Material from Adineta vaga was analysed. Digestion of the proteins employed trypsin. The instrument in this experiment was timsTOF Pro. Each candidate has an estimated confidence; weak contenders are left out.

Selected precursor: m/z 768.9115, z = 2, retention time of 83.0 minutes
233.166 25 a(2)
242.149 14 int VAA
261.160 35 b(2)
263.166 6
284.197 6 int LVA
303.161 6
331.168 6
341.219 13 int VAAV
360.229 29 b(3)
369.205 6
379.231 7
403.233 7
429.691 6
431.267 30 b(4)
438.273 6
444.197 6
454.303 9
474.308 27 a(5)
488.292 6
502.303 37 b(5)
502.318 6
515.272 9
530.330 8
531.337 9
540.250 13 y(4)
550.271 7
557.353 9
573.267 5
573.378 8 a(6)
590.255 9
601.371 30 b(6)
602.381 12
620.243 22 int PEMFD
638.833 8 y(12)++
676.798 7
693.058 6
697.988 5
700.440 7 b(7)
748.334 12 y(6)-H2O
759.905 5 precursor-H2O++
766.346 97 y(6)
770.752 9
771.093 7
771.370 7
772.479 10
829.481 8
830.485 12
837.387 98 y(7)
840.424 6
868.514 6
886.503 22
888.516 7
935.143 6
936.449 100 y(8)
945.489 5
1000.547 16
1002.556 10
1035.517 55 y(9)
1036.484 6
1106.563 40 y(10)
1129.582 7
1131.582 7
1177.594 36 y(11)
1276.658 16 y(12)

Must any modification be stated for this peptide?
Negative.

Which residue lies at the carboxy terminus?
Lysine (K).

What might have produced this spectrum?
FLVAAVVAPEMFDK
Estimated confidence: almost certain
Other contenders: none found

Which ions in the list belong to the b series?
b2, b3, b4, b5, b6 and b7.